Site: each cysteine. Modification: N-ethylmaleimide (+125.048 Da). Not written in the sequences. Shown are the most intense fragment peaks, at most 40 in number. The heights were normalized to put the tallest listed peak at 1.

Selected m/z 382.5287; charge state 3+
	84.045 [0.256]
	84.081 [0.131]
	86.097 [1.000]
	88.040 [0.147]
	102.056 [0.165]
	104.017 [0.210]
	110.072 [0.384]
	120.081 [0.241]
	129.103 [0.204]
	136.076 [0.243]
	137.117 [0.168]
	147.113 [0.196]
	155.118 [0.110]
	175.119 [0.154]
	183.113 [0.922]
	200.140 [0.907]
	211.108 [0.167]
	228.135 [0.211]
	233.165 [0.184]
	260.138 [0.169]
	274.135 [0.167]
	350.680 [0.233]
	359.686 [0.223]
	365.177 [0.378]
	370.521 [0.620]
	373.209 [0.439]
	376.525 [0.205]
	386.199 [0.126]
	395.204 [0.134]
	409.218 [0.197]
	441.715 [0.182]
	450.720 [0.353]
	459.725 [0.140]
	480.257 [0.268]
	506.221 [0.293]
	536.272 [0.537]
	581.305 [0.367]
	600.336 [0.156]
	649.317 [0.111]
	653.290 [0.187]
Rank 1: QVEAHTAFSR (prob. 99%)
PTMs: none
Formula: C49H76N16O16
Precursor error: +1.5 ppm
Bonds covered: 7 of 9
Measured neutral mass: 1144.564 Da
Peaks accounted for: 84.045 E-18 immonium, 102.056 E immonium, 110.072 H immonium, 120.081 F immonium, 175.119 y1, 200.140 a2, 211.108 b2-17, 228.135 b2, 274.135 b5-18^2, 350.680 y6-18^2, 359.686 y6^2, 376.525 precursor-18^3, 386.199 y7-18^2, 395.204 y7^2, 409.218 y3, 450.720 y8-18^2, 459.725 y8^2, 480.257 y4, 581.305 y5

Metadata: The sample was sourced from Drosophila melanogaster. The sample: strain: S2R+; material: cells; silac mix: Hakai knockdown (heavy) vs lacZ control knockdown (light), forward. The digestion used trypsin. Spectra were acquired by HCD fragmentation; the instrument was Q Exactive Plus.